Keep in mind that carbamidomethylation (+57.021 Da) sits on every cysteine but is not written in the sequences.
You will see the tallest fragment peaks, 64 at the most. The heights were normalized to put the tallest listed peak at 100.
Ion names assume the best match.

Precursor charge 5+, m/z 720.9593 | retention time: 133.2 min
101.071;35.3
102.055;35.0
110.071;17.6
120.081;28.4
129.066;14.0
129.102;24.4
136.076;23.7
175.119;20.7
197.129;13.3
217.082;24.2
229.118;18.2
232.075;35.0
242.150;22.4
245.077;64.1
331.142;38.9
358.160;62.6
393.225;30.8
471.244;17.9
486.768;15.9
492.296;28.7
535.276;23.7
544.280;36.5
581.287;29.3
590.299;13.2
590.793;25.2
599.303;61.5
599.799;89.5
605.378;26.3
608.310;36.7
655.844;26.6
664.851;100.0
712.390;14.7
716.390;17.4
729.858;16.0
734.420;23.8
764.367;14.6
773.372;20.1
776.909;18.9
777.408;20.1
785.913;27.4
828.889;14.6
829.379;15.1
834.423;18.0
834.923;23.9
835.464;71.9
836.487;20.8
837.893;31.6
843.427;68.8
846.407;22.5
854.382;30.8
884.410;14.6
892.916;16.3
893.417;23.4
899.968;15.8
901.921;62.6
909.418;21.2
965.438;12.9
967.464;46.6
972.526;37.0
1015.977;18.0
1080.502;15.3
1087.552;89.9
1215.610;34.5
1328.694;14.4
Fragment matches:
175.119,y1 +R
393.225,y3 +FA
492.296,y4 +V
605.378,y5 +I
734.420,y6 +E
835.464,y7 +T
972.526,y8 +H
486.768,y8++
1087.552,y9 +N[+0.9840]
544.280,y9++
1215.610,y10 +Q
608.310,y10++
1328.694,y11 +L
664.851,y11++
785.913,y13++ +EI
843.427,y14++ +D
899.968,y15++ +I
232.075,b2 +AC
331.142,b3 +V
581.287,b5 +IH
854.382,b8 +GTD
967.464,b9 +L
729.858,b13++
773.372,b14++ +S
837.893,b15++ +E
901.921,b16++ +Q
1015.977,b18++ +ID
1080.502,b19++ +E
535.276,y9-H2O++
599.303,y10-H2O++
599.799,y10-NH3++
655.844,y11-H2O++
712.390,y12-H2O++
776.909,y13-H2O++
777.408,y13-NH3++
834.423,y14-H2O++
764.367,b14-H2O++
828.889,b15-H2O++
829.379,b15-NH3++
892.916,b16-H2O++
893.417,b16-NH3++
217.082,int(TD)
229.118,int(DL)
242.150,int(QI)
245.077,int(DE)
358.160,int(IDE)
471.244,int(IDEI)
101.071,imm(Q)
102.055,imm(E)
110.071,imm(H)
120.081,imm(F)
834.923,y14-H2O++ 13C
Proposed peptide: ACVIHGTDLKDFTSEQIDEILQN[+0.9840]HTEIVFAR [high]
Modifications: deamidation on N23 | Elemental formula: C157H246N42O53S | Monoisotopic mass: 3599.7566 Da | Mass error: +1.0 ppm | Backbone bonds with an ion: 22 of 30 | Organism: Mus musculus | Order not shown by the fragments: A1-C2, I4-H5, G6-D8, K10-T13, F29-A30

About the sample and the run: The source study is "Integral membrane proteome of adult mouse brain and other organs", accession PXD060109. Material from Mus musculus was analysed. The sample was digested using trypsin.